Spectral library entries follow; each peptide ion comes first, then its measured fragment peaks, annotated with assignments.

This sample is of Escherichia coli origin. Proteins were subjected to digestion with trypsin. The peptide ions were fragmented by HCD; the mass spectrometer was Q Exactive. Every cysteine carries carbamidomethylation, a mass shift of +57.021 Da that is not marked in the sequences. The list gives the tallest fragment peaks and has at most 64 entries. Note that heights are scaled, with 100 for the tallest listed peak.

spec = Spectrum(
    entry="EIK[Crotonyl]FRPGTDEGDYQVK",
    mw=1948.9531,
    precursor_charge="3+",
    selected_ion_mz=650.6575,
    data=[(101.071, 9, "immonium Q"), (102.055, 5, "a1"), (104.053, 3), (110.072, 9), (120.081, 22, "immonium F"), (129.066, 6), (129.103, 11, "y1-H2O"), (130.087, 8, "y1-NH3"), (136.076, 16, "immonium Y"), (147.113, 13, "y1"), (152.107, 100), (155.081, 3), (156.077, 3), (169.134, 10), (175.119, 9), (197.129, 18), (212.102, 3), (215.139, 23, "a2"), (217.137, 3), (225.123, 3, "b2-H2O"), (233.132, 3), (246.181, 9, "y2"), (267.150, 8), (282.145, 6), (286.153, 3), (287.151, 6), (292.129, 3), (295.145, 3), (303.177, 14), (357.214, 3, "y3-NH3"), (371.154, 3, "internal PGTD"), (374.138, 8), (374.239, 3, "y3"), (421.245, 13, "b3-H2O"), (440.235, 3), (500.302, 4, "internal K[Crotonyl]FR"), (511.278, 4), (537.303, 9, "y4"), (586.268, 3), (603.283, 5), (612.321, 8), (616.357, 3), (618.795, 6), (629.375, 4), (632.365, 4), (632.863, 5), (641.372, 3), (674.326, 6), (682.827, 7, "y12++"), (709.352, 8, "y6"), (716.373, 3), (724.417, 4, "b5-H2O"), (725.411, 4), (742.458, 5), (747.355, 3, "y13-H2O++"), (756.360, 24, "y13++"), (838.396, 5, "y7"), (854.421, 13, "y14++"), (870.443, 4), (911.515, 7), (927.466, 16), (975.417, 6), (1094.568, 3, "b9-H2O"), (1171.537, 5)]
)
How sure: 0.99

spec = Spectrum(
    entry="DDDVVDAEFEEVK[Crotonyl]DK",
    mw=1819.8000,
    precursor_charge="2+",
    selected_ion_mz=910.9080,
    data=[(101.071, 5), (110.072, 8), (120.081, 7, "immonium F"), (129.103, 14, "y1-H2O"), (130.065, 7), (130.086, 8, "y1-NH3"), (132.081, 8), (133.043, 5), (136.076, 24), (141.102, 46), (143.118, 6), (147.113, 18, "y1"), (152.107, 76), (159.092, 16), (169.134, 10), (175.119, 7), (187.087, 15), (187.108, 9), (203.067, 5, "a2"), (215.103, 7), (231.061, 24, "b2"), (258.108, 5), (262.140, 8, "y2"), (272.176, 34), (278.114, 6), (289.131, 5), (300.171, 41), (307.143, 43), (312.155, 6), (322.155, 6), (325.190, 5), (328.078, 6, "b3-H2O"), (330.131, 5, "internal DDV"), (346.088, 100, "b3"), (393.213, 12), (399.150, 5), (406.165, 8), (417.163, 21, "a4"), (420.227, 14), (445.157, 31, "b4"), (454.230, 8), (458.261, 27, "y3"), (492.281, 9), (493.285, 11), (499.323, 5), (533.317, 9), (557.329, 12, "y4"), (563.320, 5), (564.326, 10), (662.355, 8), (686.373, 9, "y5"), (790.419, 7), (815.415, 8, "y6"), (962.485, 14, "y7"), (986.536, 10), (1091.525, 9, "y8"), (1115.577, 8), (1162.558, 9, "y9"), (1277.590, 23, "y10"), (1279.611, 6), (1357.676, 9), (1376.660, 16, "y11"), (1520.742, 7), (1521.753, 8)]
)
How sure: 0.99